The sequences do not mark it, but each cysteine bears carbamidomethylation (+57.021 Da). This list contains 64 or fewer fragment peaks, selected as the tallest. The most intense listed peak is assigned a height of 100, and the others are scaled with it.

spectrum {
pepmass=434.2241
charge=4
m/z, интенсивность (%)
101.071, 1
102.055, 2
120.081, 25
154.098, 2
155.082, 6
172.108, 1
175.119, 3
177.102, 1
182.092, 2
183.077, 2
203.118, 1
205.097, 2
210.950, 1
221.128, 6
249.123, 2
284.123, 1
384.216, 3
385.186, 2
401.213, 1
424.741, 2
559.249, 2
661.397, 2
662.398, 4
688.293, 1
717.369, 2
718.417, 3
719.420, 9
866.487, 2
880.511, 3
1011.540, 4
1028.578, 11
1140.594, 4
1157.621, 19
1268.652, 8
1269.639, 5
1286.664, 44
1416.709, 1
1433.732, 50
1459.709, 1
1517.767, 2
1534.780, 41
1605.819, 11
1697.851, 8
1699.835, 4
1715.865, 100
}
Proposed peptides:
- QATFEEMIARRPER | 0.99
Molecular formula: C73H120N24O23S
Error: -0.3 ppm
Intensity explained: 62%
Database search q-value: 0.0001
Protein match: Large ribosomal subunit protein uL13 (rplM, P0AA12)
Position in protein: 86-99
Species: Escherichia coli
Measured neutral mass: 1732.867 Da
Order taken from the database: M7-R11, P12-E13
Identified fragments: {"a(1)": 101.07, "immonium E": 102.06, "immonium F": 120.08, "a(2)": 172.11, "y(1)": 175.12, "b(2)-H2O": 182.09, "b(2)-NH3": 183.08, "internal-TF-CO": 221.13, "internal-TF": 249.12, "b(3)-NH3": 284.12, "y(6)-NH3²⁺": 384.22, "y(3)": 401.21, "b(5)-H2O": 559.25, "b(6)-H2O": 688.29, "y(11)²⁺": 717.37, "y(7)-NH3": 880.51, "y(8)": 1028.58, "y(9)-NH3": 1140.59, "y(9)": 1157.62, "y(10)-H2O": 1268.65, "y(10)-NH3": 1269.64, "y(10)": 1286.66, "y(11)-NH3": 1416.71, "y(11)": 1433.73, "y(12)": 1534.78, "y(13)": 1605.82}

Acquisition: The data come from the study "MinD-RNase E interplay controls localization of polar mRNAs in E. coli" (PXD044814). The sample was sourced from Escherichia coli. Sample conditions: strain: chi1488 (minicell-producing); material: minicells (cell poles); extract: anti-GFP pull-down of MS2-GFP-bound RNA, on-bead tryptic digest. Protease for the digest: trypsin. Instrument for these spectra: Q Exactive Plus. Note that fragments of known charge are reported as if singly charged.